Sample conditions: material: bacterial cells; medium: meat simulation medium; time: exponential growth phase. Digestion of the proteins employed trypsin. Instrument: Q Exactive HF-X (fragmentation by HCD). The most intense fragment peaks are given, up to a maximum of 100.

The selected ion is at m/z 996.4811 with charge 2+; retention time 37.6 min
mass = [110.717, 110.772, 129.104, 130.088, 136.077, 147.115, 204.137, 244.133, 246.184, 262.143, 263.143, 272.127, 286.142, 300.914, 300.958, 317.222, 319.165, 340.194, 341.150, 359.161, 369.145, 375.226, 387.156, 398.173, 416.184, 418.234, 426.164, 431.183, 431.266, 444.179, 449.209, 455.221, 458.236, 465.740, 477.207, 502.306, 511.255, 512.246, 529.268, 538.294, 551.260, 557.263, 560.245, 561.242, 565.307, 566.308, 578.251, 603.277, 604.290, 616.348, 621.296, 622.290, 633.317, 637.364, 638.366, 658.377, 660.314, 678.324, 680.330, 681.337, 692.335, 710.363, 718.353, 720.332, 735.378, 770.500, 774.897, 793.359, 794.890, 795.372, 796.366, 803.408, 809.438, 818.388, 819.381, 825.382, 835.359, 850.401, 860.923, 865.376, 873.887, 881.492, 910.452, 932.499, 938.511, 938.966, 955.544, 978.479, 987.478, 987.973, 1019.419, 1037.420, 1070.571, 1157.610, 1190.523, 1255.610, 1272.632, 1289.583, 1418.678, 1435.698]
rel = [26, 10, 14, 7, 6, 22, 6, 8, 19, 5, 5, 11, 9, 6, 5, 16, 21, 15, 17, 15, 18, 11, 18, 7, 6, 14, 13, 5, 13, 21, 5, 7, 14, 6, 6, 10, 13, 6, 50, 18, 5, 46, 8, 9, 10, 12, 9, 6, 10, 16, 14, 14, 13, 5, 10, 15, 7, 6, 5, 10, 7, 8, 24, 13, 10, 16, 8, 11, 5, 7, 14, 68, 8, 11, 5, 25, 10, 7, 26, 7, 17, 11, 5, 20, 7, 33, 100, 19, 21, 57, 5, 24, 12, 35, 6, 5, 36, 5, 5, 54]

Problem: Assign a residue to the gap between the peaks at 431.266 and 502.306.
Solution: The spacing comes out at 71.040. That corresponds to alanine (A), residue mass 71.037.

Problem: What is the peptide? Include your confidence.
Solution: N[+0.9840]GVDGIYDSDPNKNANAVK, probability 0.99

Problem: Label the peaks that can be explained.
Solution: 129.104 [y_1-H2O]; 130.088 [y_1-NH3]; 136.077 [Imm-Y]; 147.115 [y_1]; 244.133 [a_3]; 246.184 [y_2]; 272.127 [b_3]; 286.142 [internal DGI]; 317.222 [y_3]; 359.161 [a_4]; 369.145 [b_4-H2O]; 387.156 [b_4]; 416.184 [a_5]; 426.164 [b_5-H2O]; 431.266 [y_4]; 444.179 [b_5]; 449.209 [internal DGIY]; 502.306 [y_5]; 529.268 [a_6]; 557.263 [b_6]; 616.348 [y_6]; 692.335 [a_7]; 718.353 [y_13^2+]; 720.332 [b_7]; 774.897 [y_14^2+]; 794.890 [y_15-NH3^2+]; 803.408 [y_15^2+]; 835.359 [b_8]; 860.923 [y_16^2+]; 865.376 [b_17-NH3^2+]; 873.887 [b_17^2+]; 910.452 [y_17^2+]; 938.511 [y_9-NH3]; 938.966 [y_18^2+]; 955.544 [y_9]; 987.478 [precursor-H2O^2+]; 987.973 [precursor-NH3^2+]; 1037.420 [b_10]; 1070.571 [y_10]; 1157.610 [y_11]; 1255.610 [y_12-NH3]; 1272.632 [y_12]; 1418.678 [y_13-NH3]; 1435.698 [y_13]